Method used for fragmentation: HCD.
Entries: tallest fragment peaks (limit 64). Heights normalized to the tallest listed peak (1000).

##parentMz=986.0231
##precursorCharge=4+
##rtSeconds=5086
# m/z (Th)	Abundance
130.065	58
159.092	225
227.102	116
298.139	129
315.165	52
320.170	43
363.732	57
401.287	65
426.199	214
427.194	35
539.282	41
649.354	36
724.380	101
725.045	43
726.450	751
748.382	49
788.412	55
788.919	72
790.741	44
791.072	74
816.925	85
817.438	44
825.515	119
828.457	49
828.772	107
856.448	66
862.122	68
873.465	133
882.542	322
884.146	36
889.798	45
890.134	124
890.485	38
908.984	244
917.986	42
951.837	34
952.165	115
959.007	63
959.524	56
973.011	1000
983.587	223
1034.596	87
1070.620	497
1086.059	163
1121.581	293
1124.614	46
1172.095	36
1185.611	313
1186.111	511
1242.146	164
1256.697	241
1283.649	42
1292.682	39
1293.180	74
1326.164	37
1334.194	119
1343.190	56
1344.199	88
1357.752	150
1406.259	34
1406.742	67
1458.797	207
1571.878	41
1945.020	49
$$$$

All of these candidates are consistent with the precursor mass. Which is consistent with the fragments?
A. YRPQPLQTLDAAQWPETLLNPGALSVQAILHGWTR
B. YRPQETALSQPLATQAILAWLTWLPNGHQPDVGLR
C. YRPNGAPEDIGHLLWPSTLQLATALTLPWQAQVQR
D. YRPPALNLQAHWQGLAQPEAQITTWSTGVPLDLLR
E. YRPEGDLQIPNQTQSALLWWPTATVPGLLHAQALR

Candidate D.

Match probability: 99%
What each peak is: 973.011 b17 2+ | 726.450 y6 | 1186.111 b21 2+ 13C | 1070.620 y10 | 882.542 y8 | 1185.611 b21 2+ | 1121.581 b20 2+ | 908.984 b16 2+ | 1256.697 y11 | 159.092 imm. W | 983.587 y9 | 426.199 internal AQPE | 1458.797 y13 | 1242.146 b22 2+ | 1086.059 b19 2+ | 1357.752 y12 | 873.465 b15 2+ | 298.139 internal PEA | 825.515 y7 | 1334.194 b24-H2O 2+ | 227.102 internal PE | 724.380 b12 2+ | 816.925 b14 2+ | 791.072 b21 3+ 13C | 1293.180 b23 2+ 13C | 788.919 b13 2+ 13C | 862.122 b23 3+ | 401.287 y3 | 363.732 y6 2+ | 1343.190 b24 2+ | 788.412 b13 2+ | 1945.020 b17 | 1124.614 b10 | 790.741 b21 3+ | 320.170 b2 | 1571.878 y14 | 539.282 internal PEAQI | 1292.682 b23 2+